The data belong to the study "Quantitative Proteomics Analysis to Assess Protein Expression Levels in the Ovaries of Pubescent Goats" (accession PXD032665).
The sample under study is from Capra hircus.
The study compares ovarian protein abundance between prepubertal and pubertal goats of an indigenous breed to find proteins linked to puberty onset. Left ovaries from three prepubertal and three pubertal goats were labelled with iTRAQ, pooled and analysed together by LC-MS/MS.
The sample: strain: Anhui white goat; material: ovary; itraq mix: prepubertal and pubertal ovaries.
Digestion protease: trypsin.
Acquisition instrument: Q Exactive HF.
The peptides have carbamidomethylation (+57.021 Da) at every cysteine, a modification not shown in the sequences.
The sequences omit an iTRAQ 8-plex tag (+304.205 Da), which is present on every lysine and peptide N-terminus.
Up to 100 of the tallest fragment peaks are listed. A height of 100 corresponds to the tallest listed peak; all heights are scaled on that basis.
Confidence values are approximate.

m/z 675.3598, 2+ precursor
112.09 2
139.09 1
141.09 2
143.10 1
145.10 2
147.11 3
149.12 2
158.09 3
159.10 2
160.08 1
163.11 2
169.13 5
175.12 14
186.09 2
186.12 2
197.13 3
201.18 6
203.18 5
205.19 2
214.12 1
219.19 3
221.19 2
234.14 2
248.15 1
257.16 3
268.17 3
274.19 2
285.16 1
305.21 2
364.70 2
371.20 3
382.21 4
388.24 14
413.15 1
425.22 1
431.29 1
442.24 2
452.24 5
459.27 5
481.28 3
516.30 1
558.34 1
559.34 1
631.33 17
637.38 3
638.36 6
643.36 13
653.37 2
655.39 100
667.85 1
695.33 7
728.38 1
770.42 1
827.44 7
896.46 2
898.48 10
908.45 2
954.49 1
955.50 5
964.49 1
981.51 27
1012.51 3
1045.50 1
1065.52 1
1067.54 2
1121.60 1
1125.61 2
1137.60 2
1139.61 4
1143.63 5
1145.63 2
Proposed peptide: M[+15.9949]AGDPVANVR - firm, 99%
Elemental formula: C49[13C]7H96N17[15N]O18S
Error: -1.9 ppm
Backbone bonds with an ion: 8 of 9
Protein: Protein phosphatase 2 scaffold subunit Aalpha (PPP2R1A, A0A8C2R6Y7)
Peak annotations:
  655.39 y6
  631.33 b4-CH4SO
  175.12 y1
  643.36 prec-CH4SO 2+
  898.48 y9
  695.33 b4
  827.44 y8
  638.36 y6-NH3
  452.24 b1
  459.27 y4
  169.13 internal PV-CO
  382.21 internal PVAN
  371.20 y3-NH3
  257.16 y2-NH3
  197.13 internal PV
  481.28 internal PVANV
  158.09 y1-NH3
  268.17 internal PVA
  442.24 y4-NH3
  186.09 internal AN
  274.19 y2
  186.12 internal NV-CO
  112.09 imm(R-NH3)
  770.42 y7
  214.12 internal NV
  558.34 y5
  285.16 internal VAN